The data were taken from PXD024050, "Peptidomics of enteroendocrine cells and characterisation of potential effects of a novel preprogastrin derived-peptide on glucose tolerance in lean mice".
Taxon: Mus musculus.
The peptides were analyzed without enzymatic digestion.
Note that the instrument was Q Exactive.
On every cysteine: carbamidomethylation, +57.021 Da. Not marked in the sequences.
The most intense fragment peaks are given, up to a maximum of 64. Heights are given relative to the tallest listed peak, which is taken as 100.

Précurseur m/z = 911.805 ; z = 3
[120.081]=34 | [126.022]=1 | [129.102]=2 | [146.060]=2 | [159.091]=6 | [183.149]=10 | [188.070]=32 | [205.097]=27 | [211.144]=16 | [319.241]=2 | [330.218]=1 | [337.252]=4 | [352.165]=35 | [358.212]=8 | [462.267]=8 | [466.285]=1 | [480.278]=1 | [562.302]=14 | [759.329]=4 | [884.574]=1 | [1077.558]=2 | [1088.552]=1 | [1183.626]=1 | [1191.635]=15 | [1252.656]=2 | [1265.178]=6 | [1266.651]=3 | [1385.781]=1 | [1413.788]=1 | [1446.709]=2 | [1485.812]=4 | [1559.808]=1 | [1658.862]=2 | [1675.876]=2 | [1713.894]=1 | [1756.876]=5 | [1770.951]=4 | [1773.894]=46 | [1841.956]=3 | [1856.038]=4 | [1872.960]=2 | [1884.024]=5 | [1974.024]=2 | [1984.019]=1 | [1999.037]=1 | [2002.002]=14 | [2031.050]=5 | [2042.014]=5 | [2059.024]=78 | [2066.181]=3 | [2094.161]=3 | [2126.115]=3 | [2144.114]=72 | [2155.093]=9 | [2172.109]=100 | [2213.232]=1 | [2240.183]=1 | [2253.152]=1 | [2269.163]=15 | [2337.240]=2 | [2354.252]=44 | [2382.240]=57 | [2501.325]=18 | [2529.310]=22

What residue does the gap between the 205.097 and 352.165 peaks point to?
gap=147.068; residue=phenylalanine (F); residue mass=147.068

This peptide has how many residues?
Its length is 22 residues.

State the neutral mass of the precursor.
First m/z − 1.00728, then × 3: 2732.393 Da.

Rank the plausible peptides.
[Acetyl]-MDNKLDVFRRELVDVEGIPLFW
Estimated confidence: near certain, 99%
Close rivals: none close

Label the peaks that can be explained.
b18 (2172.109), b17 (2059.024), a18 (2144.114), b20 (2382.240), b14 (1773.894), a20 (2354.252), y2 (352.165), imm F (120.081), y1 (205.097), b21 (2529.310), a21 (2501.325), IP internal (211.144), b19 (2269.163), b20++ (1191.635), b16 (2002.002), y4 (562.302), IP-CO internal (183.149), b18-NH3 (2155.093), PLF internal (358.212), imm W (159.091), b17-NH3 (2042.014), b14-NH3 (1756.876), b6 (759.329), b15 (1872.960), b13 (1658.862), b11 (1446.709), b18-H2O++ (1077.558), b12 (1559.808)

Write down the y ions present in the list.
y1, y2 and y4.

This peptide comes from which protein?
Sulfotransferase 1 family member D1 (Sult1d1, Q3UZZ6), residues 1 to 22.

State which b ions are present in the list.
b6, b11, b12, b13, b14, b15, b16, b17, b18, b19, b20 and b21.

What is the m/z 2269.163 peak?
At m/z 2269.163: b19, corresponding to the first 19 residues (MDNKLDVFRRELVDVEGIP), charge 1+.